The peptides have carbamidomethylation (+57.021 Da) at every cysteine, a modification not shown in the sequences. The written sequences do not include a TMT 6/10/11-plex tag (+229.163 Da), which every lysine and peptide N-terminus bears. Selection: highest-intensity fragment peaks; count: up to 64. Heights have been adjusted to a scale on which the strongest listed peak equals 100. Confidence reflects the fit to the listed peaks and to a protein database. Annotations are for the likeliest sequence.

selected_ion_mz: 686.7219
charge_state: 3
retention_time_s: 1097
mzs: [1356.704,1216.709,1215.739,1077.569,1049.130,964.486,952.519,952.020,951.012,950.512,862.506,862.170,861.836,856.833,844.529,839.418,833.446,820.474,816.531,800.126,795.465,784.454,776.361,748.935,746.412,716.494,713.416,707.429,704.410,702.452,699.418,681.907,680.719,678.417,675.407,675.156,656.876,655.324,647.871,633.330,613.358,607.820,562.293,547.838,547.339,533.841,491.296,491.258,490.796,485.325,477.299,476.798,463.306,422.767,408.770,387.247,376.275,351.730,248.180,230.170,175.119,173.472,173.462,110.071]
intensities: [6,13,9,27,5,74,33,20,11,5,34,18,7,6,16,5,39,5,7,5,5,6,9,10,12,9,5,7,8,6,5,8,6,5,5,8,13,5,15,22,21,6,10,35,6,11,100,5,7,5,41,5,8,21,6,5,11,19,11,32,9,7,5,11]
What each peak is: {"y1": 175.119, "y5": 491.258, "y6": 562.293, "y7": 633.330, "y8": 746.412, "y9": 833.446, "y10": 964.486, "y11": 1077.569, "y12++": 607.820, "y14": 1356.704, "b2": 702.452, "b2++": 351.730, "b3++": 387.247, "b4": 844.529, "b4++": 422.767, "b5++": 491.296, "b6++": 547.838, "b7++": 613.358, "b8++": 656.876, "b9++": 713.416, "b10++": 748.935, "b11++": 784.454, "b8-H2O++": 647.871, "b9-H2O++": 704.410, "a4": 816.531, "precursor-H2O+++": 680.719, "H immonium": 110.071, "cleaved tag": 230.170}
Suggested sequence: KDAAHIMSLAAASGTR
P(correct): 0.99
PTMs: only the fixed ones | Chemical formula: C82[13C]8H154N24[15N]2O26S | Monoisotopic mass: 2057.1457 Da | Explained intensity: 60% | Cleavages seen: 11 of 15 | Protein match: 6-phosphogluconate dehydrogenase NADP-binding domain-containing protein (CTHT_0032980, G0S5H5) | Location: 250-265 | Taxon: Chaetomium thermophilum

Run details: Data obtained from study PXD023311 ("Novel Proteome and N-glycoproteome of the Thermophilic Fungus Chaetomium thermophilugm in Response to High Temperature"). Sample species: Thermochaetoides thermophila. Experimental condition: strain: CGMCC 3.17990; material: mycelium; medium: CCM medium; time: 3 days growth; temperature: 30, 50 and 55 °C mixed in one TMT set; fraction: 8. Digest: trypsin. The instrument was Q Exactive Plus, and the fragmentation method was HCD.